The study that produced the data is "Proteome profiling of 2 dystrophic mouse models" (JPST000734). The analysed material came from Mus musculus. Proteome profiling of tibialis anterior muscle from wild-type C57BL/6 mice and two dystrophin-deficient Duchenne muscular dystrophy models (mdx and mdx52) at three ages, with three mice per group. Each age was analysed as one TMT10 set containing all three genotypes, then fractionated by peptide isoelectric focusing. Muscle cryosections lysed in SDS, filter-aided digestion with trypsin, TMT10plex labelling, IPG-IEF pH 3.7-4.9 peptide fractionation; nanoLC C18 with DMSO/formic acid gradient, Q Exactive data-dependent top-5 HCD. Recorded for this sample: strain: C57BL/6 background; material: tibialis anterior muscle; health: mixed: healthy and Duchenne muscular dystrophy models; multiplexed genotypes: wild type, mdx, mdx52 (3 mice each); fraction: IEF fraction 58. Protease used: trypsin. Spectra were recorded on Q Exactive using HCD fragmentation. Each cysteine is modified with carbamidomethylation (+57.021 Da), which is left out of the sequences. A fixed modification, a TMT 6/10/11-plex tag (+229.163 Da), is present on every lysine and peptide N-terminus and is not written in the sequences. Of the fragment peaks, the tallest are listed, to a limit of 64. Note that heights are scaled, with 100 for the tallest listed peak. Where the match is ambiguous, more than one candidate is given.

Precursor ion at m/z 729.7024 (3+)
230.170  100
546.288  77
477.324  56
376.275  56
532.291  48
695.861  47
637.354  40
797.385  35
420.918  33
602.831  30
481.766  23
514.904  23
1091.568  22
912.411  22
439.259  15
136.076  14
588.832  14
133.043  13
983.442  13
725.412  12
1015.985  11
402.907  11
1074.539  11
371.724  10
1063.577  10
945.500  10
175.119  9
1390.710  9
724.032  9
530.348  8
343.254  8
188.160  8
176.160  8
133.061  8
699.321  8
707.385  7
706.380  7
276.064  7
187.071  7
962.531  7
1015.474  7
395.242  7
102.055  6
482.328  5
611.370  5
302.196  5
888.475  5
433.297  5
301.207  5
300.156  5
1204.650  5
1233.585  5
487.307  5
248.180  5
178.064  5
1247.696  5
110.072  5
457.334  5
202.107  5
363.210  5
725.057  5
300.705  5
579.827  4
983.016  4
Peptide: LRENYGELADCCTK
Match confidence: confident
Formula: C86[13C]8H153N23[15N]2O30S2; Theoretical neutral mass: 2186.0866 Da; Error: -0.5 ppm; Explained intensity: 69%; Bonds covered: 10 of 13; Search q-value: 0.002; From protein: Albumin (Alb, P07724); Protein positions: 104-117; Protein's organism: Mus musculus; Observed mass: 2186.085 Da; Specificity: one end was not made by the enzyme; Stretches of unproven order: R2-N4, Y5-G6
Peak annotations:
102.06 → Imm-E
133.04 → Imm-C(cam)
136.08 → Imm-Y
187.07 → internal GE
230.17 → intact tag
276.06 → internal DC
300.16 → internal GEL
343.25 → b1
363.21 → b4-NH3++
371.72 → b4++
376.28 → y1
477.32 → y2
481.77 → b6++
482.33 → b2-NH3
546.29 → b7++
602.83 → b8++
611.37 → b3-NH3
637.35 → y3
695.86 → b10++
724.03 → p-NH3+++
725.41 → b4-NH3
797.39 → y4
888.48 → b5-NH3
912.41 → y5
945.50 → b6-NH3
962.53 → b6
983.44 → y6
1063.58 → a7
1074.54 → b7-NH3
1091.57 → b7
1204.65 → b8
1390.71 → b10